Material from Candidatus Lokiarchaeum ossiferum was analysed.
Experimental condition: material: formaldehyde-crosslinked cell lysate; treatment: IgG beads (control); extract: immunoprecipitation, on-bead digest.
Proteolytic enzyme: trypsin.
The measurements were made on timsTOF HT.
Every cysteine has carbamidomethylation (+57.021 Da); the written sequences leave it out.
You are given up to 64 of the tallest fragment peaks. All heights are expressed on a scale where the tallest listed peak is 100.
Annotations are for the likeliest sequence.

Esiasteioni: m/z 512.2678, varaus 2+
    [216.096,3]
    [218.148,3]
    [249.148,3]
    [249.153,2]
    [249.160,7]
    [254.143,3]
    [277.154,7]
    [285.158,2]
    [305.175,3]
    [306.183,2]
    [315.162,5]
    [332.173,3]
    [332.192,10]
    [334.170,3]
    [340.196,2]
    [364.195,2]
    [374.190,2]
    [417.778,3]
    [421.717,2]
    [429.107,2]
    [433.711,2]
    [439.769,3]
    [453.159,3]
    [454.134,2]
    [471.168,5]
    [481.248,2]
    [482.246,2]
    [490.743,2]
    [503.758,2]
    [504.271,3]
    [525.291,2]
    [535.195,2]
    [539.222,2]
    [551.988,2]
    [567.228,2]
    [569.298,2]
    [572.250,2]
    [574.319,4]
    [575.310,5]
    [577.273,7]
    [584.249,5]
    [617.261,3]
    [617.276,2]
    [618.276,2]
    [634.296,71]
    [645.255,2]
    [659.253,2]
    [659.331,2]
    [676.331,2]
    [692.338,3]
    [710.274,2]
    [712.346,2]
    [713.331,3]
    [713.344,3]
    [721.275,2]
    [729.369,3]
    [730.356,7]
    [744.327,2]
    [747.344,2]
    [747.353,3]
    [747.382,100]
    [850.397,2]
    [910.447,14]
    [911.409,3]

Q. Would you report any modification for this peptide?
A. Modifications to report: none.

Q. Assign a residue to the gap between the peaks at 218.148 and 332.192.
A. For a gap of 114.044, the match is asparagine (N), with residue mass 114.043.

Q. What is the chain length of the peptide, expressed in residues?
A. 9 residues.

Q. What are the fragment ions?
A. y_2 = 218.15; y_3 = 332.19; y_5 = 577.27; y_6 = 634.30; y_7 = 747.38; y_7^2+ = 374.19; y_8 = 910.45; b_2 = 277.15; b_6 = 692.34; y_3-17 = 315.16; y_6-17 = 617.28; y_7-17 = 730.36; a_2 = 249.16; parent-17^2+ = 503.76

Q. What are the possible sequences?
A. LYLGNMNAK (confident)

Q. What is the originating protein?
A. GDP-mannose 4,6-dehydratase (gmd, A0ABY6HZN3), residues 219 to 227.

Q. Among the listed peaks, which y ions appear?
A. y2, y3, y5, y6, y7 and y8.